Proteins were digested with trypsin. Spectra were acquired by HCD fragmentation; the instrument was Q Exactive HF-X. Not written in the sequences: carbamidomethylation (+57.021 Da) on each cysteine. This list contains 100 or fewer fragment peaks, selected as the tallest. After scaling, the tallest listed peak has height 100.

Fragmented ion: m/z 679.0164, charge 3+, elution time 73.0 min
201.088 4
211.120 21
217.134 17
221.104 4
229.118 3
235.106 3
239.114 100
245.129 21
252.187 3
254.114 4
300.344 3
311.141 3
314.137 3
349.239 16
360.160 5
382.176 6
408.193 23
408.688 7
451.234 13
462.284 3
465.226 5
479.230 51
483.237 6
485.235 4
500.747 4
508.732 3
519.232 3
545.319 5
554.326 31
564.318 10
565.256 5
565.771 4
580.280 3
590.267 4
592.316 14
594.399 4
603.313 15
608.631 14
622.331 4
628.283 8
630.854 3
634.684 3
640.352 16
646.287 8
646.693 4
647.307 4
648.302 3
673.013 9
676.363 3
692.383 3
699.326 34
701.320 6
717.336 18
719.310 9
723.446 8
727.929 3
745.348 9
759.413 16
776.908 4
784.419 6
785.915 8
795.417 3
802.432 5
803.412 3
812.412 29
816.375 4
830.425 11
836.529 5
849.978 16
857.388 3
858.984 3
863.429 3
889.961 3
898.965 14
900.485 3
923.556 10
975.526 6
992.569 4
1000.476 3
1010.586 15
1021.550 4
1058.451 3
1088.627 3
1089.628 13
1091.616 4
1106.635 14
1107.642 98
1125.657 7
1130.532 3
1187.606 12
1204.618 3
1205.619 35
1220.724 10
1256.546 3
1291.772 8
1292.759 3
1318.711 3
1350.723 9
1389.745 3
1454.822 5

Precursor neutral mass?
2034.027 Da, where the mass equals 3 times (m/z − 1.00728).

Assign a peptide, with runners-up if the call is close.
#1 HTPFYALPSSLER[Label:13C(6)]T[Phospho]PTK[Label:2H(4)] - 98%

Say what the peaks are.
252.187 y(2)
349.239 y(3)
692.383 y(5)
1205.619 y(10)
603.313 y(10) 2+
1318.711 y(11)
1389.745 y(12)
776.908 y(13) 2+
898.965 y(15) 2+
239.114 b(2)
483.237 b(4)
717.336 b(6)
830.425 b(7)
594.399 y(5)-H3PO4
723.446 y(6)-H3PO4
803.412 y(6)-H2O
836.529 y(7)-H3PO4
923.556 y(8)-H3PO4
462.284 y(8)-H3PO4 2+
1010.586 y(9)-H3PO4
1107.642 y(10)-H3PO4
1187.606 y(10)-H2O
554.326 y(10)-H3PO4 2+
1220.724 y(11)-H3PO4
1291.772 y(12)-H3PO4
1454.822 y(13)-H3PO4
849.978 y(15)-H3PO4 2+
889.961 y(15)-H2O 2+
221.104 b(2)-H2O
465.226 b(4)-H2O
628.283 b(5)-H2O
699.326 b(6)-H2O
812.412 b(7)-H2O
211.120 a(2)
802.432 a(7)
673.013 precursor-H2O 3+
217.134 internal PF-CO
235.106 internal YA
245.129 internal PF
311.141 internal FY
382.176 internal FYA
408.193 internal PFY
479.230 internal PFYA
592.316 internal PFYAL